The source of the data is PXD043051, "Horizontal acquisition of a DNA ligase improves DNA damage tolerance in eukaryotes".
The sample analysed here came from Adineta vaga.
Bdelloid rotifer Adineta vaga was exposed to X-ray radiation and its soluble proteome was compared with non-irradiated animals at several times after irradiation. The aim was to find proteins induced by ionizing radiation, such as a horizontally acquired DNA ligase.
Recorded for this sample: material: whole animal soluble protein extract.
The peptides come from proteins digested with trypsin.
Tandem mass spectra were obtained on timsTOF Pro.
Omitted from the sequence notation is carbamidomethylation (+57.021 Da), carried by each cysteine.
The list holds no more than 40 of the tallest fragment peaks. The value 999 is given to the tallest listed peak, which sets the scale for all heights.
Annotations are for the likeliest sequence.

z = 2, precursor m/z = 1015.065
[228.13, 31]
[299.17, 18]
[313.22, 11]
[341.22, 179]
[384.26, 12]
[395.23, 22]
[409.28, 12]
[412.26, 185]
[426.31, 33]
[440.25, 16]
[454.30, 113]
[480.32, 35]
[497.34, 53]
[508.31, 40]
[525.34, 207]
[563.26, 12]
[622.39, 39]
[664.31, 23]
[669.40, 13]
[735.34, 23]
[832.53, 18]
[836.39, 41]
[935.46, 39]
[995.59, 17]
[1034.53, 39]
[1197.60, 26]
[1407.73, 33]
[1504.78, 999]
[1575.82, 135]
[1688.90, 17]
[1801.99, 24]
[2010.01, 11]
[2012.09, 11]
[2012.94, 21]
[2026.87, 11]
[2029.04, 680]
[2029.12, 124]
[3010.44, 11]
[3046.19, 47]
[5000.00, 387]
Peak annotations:
b2 228.13
a3 313.22
b3 341.22
internal NLIA 412.26
a4 426.31
b4 454.30
a5 497.34
b5-NH3 508.31
b5 525.34
y4 563.26
b6 622.39
y5 664.31
internal PPLYVV 669.40
y6 735.34
b8 832.53
y7 836.39
y8 935.46
b9 995.59
y9 1034.53
y10 1197.60
y12 1407.73
y13 1504.78
y14 1575.82
y15 1688.90
y16 1801.99
prec 2029.12
Match: INLIAPPLYVVTATCLDR
Est. probability: 0.99
Not ruled out: -
PTMs: only the fixed ones
Molecular formula: C92H153N23O26S
Bonds covered: 12 of 17
Residues the ladder does not order: I1-N2, P7-L8, C15-R18